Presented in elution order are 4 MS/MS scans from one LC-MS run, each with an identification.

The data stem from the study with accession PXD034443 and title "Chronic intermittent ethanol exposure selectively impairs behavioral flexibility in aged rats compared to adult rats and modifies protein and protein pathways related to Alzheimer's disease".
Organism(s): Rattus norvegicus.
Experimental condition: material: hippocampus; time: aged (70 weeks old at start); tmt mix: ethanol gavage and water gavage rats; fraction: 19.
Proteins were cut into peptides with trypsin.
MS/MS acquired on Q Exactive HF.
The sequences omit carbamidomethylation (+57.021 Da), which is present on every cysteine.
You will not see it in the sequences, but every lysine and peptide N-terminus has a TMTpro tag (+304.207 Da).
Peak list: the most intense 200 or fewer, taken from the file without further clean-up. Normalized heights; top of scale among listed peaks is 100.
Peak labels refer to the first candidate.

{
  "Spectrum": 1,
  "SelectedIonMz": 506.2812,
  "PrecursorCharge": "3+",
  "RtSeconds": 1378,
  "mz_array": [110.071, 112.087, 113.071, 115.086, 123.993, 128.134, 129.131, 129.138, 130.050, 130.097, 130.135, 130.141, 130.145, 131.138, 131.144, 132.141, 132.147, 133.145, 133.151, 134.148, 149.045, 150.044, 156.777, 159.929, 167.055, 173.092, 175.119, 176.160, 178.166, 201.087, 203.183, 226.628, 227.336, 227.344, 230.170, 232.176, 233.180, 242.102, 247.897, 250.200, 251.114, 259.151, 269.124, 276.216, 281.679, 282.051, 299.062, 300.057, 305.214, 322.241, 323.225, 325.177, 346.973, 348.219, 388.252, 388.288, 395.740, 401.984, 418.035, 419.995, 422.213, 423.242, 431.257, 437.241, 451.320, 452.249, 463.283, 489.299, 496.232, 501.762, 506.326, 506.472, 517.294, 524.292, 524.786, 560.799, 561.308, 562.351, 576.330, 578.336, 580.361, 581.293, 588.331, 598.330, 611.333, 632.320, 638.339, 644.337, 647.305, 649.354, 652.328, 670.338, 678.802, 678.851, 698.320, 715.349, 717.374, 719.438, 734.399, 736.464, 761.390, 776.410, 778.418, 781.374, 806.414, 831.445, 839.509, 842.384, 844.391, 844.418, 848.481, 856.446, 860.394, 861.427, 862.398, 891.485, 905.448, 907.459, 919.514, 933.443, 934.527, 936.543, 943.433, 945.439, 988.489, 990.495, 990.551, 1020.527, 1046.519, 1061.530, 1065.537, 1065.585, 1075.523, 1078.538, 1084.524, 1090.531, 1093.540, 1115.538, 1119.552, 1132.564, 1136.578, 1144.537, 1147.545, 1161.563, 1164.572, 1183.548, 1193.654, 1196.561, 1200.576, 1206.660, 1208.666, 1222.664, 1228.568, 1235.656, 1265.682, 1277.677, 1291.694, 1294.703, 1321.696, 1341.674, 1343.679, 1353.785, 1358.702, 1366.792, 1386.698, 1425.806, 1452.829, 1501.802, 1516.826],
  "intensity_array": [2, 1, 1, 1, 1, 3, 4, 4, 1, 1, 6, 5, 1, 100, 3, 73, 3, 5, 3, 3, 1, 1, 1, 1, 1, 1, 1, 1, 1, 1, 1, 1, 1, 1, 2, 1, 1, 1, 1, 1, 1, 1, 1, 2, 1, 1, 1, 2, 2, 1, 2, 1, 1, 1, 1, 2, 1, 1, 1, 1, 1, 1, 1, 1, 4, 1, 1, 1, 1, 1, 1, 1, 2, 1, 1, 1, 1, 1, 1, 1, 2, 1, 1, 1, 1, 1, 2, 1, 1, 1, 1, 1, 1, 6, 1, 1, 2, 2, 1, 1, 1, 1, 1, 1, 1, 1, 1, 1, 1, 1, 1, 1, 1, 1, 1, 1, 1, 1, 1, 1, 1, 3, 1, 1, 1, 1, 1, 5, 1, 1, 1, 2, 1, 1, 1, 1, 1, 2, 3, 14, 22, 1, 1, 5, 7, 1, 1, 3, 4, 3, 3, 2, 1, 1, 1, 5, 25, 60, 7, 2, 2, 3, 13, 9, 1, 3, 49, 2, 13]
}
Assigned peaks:
reporter: 131.14
reporter: 132.14
parent: 1516.83
reporter: 130.14
reporter: 130.14
reporter: 133.15
y1: 451.32
reporter: 129.13
reporter: 129.14
reporter: 131.14
reporter: 132.15
reporter: 134.15
reporter: 128.13
y5: 936.54
reporter: 133.15
y2: 580.36
cleaved tag: 305.21
b2-CH4SO: 517.29
y6: 1065.59
y3-NH3: 719.44
b4-CH4SO: 717.37
y3: 736.46
b2: 581.29
b3-CH4SO: 588.33
y2-H2O: 562.35
y6-H2O²⁺: 524.29
b3: 652.33
b1: 452.25
y4-NH3: 848.48
b4: 781.37
y6-NH3²⁺: 524.79
y5-NH3: 919.51
imm. R-NH3: 112.09
y2-H2O²⁺: 281.68
reporter: 130.15
Call: M[Oxidation]EAEREK
Assignment confidence: probable, 90%
Chemical formula: C51[13C]14H111N13[15N]4O21S
Protein: Complexin-2 (Cplx2, P84087)
Protein positions: 55-61
Species: Rattus norvegicus

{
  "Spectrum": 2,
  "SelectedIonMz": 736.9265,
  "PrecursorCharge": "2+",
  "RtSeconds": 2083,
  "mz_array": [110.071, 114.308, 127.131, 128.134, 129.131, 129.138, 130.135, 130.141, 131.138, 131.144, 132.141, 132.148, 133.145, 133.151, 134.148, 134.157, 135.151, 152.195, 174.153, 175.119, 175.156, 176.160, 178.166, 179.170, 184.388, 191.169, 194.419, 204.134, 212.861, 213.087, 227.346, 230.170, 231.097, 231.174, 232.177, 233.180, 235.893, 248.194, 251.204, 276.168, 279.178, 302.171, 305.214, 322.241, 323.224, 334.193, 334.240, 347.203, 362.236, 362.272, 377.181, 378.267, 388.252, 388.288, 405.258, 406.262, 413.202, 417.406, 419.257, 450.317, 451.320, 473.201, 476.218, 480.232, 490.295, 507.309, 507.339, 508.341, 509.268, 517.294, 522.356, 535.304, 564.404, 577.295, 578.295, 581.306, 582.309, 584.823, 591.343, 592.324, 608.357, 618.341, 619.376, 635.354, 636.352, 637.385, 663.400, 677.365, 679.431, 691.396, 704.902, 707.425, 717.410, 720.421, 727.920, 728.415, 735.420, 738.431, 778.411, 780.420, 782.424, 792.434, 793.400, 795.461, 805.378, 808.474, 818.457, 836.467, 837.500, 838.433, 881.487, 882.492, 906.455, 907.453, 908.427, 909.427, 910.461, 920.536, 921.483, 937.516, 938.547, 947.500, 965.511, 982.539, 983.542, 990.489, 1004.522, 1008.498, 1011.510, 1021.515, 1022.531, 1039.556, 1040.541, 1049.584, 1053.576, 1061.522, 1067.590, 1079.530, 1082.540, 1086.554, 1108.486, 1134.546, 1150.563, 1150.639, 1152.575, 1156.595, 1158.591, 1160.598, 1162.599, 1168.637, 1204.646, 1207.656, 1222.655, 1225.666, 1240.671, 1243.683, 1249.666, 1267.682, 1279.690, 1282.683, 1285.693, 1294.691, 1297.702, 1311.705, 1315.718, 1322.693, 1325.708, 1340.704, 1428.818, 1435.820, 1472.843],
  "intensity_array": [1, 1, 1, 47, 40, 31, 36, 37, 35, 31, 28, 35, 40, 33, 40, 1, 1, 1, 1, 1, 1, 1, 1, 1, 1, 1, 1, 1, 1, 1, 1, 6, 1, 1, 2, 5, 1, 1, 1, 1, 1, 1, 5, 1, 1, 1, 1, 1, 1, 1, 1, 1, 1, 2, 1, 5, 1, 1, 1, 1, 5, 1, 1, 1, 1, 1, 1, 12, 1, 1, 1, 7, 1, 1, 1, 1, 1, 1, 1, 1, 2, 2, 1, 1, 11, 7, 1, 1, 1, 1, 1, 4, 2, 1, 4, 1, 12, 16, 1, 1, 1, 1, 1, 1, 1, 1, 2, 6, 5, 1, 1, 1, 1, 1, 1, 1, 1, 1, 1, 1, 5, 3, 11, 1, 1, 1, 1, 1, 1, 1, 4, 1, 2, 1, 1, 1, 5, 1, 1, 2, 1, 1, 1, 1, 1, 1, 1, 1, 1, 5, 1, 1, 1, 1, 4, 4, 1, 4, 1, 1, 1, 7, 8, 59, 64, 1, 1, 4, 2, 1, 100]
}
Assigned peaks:
parent: 1472.84
reporter: 128.13
reporter: 129.13
reporter: 133.15
reporter: 134.15
reporter: 130.14
reporter: 130.14
reporter: 131.14
reporter: 132.15
reporter: 133.15
reporter: 129.14
reporter: 131.14
reporter: 132.14
y2: 508.34
b6: 965.51
b3: 636.35
b2: 535.30
y3: 637.39
b5: 836.47
y6: 938.55
cleaved tag: 305.21
b1: 406.26
y5: 837.50
y1: 451.32
y7: 1067.59
parent-H2O²⁺: 727.92
b7: 1022.53
b6-H2O: 947.50
b4-H2O: 717.41
b5-H2O: 818.46
b3-H2O: 618.34
a3: 608.36
a6: 937.52
a2: 507.31
y5²⁺: 419.26
a1: 378.27
y3-H2O: 619.38
y7-H2O: 1049.58
parent-H2O²⁺+i: 728.42
b2-H2O: 517.29
reporter: 127.13
y4-H2O: 720.42
a5: 808.47
b7-H2O: 1004.52
reporter: 135.15
y6-H2O: 920.54
reporter: 134.16
TVT internal: 302.17
Call: TETVTEGK
Assignment confidence: secure, 99%
Chemical formula: C51[13C]14H111N11[15N]4O22
Protein: G protein-regulated inducer of neurite outgrowth 1 (Gprin1, A0A8I6AJM0)
Protein positions: 438-445
Species: Rattus norvegicus

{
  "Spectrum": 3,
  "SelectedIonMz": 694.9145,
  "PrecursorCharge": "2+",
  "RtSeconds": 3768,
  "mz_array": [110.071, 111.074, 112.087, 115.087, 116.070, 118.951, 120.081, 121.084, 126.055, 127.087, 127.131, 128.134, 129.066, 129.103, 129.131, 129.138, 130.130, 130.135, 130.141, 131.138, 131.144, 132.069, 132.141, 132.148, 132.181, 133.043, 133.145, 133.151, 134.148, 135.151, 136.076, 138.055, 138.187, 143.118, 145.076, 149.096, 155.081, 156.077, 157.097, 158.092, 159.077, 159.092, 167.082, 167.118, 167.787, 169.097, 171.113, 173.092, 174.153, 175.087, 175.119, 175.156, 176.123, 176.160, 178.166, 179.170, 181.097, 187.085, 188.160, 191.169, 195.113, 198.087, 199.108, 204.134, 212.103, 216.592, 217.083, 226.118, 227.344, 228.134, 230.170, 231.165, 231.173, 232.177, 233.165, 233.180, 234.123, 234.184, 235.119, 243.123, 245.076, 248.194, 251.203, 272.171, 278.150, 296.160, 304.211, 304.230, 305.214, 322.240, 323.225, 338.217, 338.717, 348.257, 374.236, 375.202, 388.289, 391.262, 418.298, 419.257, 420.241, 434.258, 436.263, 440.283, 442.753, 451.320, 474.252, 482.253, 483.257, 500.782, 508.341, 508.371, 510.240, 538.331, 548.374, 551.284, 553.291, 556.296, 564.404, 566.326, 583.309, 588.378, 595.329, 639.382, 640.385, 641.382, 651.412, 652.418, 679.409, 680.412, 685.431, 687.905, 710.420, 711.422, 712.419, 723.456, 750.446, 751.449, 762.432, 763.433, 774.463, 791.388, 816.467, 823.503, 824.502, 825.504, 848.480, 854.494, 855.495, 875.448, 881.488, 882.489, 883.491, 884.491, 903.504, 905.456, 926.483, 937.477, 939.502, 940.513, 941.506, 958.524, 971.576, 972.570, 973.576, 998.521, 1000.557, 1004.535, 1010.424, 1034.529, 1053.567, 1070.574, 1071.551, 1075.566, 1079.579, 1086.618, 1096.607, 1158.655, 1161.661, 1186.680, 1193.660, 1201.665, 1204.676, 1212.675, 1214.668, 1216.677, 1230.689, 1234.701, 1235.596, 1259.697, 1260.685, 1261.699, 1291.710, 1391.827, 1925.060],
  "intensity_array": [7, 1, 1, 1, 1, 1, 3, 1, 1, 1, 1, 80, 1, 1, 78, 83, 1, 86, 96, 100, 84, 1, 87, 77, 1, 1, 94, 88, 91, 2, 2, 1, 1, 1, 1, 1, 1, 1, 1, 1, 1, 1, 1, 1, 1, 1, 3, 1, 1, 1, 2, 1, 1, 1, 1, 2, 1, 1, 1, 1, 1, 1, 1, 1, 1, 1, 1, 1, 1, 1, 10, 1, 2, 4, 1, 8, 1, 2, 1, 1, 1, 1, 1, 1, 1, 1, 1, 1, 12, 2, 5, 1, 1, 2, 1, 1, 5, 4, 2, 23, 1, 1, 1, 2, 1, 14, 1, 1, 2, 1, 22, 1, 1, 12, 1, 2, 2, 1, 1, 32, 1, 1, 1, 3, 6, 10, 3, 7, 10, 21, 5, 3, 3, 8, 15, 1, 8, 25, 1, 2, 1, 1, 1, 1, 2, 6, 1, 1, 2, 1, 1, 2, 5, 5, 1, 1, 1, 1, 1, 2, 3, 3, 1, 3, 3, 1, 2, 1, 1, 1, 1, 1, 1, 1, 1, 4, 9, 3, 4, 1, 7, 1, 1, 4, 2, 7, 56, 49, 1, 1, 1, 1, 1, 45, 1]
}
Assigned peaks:
reporter: 131.14
reporter: 130.14
reporter: 133.15
reporter: 134.15
reporter: 133.15
reporter: 132.14
reporter: 130.14
reporter: 131.14
reporter: 129.14
reporter: 128.13
reporter: 129.13
reporter: 132.15
b2: 566.33
b1: 419.26
y2: 508.34
y1: 451.32
a2: 538.33
cleaved tag: 305.21
b3: 679.41
b4: 750.45
a1: 391.26
imm. F: 120.08
y4: 710.42
y3: 639.38
a3: 651.41
reporter: 135.15
y5: 823.50
b5: 881.49
reporter: 127.13
imm. F+i: 121.08
reporter: 130.13
Call: NFIAMGK
Assignment confidence: secure, 99%
Chemical formula: C51[13C]14H107N11[15N]4O15S
Protein: BAR/IMD domain-containing adapter protein 2 (Baiap2, Q6GMN2)
Protein positions: 30-36
Species: Rattus norvegicus

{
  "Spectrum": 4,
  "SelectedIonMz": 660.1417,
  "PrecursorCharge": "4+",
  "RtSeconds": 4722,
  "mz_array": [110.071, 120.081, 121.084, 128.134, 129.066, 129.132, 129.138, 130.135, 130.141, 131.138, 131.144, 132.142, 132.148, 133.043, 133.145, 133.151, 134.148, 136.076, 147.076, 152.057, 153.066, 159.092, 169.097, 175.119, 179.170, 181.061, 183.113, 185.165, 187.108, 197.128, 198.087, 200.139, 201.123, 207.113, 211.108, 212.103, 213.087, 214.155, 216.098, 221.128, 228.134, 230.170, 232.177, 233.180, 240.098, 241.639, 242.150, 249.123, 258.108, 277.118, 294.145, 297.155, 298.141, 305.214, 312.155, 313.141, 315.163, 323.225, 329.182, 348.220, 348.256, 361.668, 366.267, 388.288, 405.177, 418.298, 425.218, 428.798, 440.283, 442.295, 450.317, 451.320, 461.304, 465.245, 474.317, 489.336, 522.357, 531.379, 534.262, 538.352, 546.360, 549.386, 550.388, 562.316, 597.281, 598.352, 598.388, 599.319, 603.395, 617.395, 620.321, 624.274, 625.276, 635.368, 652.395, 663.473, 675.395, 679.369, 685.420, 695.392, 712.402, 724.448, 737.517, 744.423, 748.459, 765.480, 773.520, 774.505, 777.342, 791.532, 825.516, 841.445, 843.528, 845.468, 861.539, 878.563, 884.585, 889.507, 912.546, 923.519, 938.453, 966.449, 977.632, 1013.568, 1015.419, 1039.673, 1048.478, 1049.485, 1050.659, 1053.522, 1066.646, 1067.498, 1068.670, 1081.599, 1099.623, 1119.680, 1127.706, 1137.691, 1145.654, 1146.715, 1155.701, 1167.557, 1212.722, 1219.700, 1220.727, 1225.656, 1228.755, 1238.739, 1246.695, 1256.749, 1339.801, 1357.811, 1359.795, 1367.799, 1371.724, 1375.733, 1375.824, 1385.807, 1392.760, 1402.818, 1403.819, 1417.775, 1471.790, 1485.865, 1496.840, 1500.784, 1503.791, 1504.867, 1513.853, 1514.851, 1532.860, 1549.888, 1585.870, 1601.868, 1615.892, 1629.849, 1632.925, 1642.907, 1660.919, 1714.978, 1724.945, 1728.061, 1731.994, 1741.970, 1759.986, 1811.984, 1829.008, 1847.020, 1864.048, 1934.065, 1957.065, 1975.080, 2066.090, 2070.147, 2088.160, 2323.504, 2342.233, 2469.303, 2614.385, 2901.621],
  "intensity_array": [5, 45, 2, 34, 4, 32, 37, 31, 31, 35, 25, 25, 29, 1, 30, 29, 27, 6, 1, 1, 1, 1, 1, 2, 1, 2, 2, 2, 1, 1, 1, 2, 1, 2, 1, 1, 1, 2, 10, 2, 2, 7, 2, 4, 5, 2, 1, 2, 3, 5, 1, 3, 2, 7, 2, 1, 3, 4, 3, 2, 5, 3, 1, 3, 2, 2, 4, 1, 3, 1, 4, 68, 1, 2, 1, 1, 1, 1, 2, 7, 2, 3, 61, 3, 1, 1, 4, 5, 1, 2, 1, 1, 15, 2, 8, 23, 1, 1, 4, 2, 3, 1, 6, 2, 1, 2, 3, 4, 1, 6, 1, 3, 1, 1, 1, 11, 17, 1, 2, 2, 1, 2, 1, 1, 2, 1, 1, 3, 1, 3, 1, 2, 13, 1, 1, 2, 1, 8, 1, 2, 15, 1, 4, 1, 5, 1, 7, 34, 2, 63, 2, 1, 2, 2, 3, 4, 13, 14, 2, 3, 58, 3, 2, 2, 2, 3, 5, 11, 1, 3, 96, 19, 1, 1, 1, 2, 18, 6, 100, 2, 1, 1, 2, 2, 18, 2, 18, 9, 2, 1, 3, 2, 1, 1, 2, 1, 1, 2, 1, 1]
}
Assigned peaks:
b9: 1660.92
b8: 1532.86
y1: 451.32
b6: 1256.75
y2: 550.39
b7: 1403.82
imm. F: 120.08
reporter: 129.14
reporter: 131.14
b6-H2O: 1238.74
reporter: 128.13
reporter: 129.13
reporter: 130.14
reporter: 130.14
reporter: 133.15
reporter: 133.15
reporter: 132.15
reporter: 134.15
reporter: 132.14
reporter: 131.14
y3: 663.47
a9: 1632.93
b11-H2O: 1829.01
b10: 1759.99
b2: 884.59
b5: 1155.70
b7-H2O: 1385.81
a7: 1375.82
b4: 1068.67
y5: 878.56
a8: 1504.87
SQ internal: 216.10
b11: 1847.02
b5-H2O: 1137.69
a6: 1228.76
cleaved tag: 305.21
b1: 737.52
y4: 791.53
b9-H2O: 1642.91
FE internal: 277.12
EQ-H2O internal: 240.10
y4-NH3: 774.51
EQ internal: 258.11
y4-H2O: 773.52
QVS-H2O internal: 297.16
SQL internal: 329.18
QVS internal: 315.16
b12-H2O: 1957.07
b8-H2O: 1514.85
TF internal: 249.12
b12: 1975.08
a10: 1731.99
imm. F+i: 121.08
QV-CO internal: 200.14
TF-CO internal: 221.13
b10-H2O: 1741.97
b13: 2088.16
FEQ internal: 405.18
QV internal: 228.13
QL-CO internal: 214.16
b13-H2O: 2070.15
VS internal: 187.11
a5: 1127.71
y5-NH3: 861.54
SQ-H2O internal: 198.09
b4-H2O: 1050.66
y6: 977.63
QL internal: 242.15
VS-H2O internal: 169.10
Call: KFPSSTFEQVSQLVK
Assignment confidence: secure, 99%
Chemical formula: C103[13C]21H200N22[15N]6O33
Protein: Vitamin D-binding protein (Gc, P04276)
Protein positions: 51-65
Species: Rattus norvegicus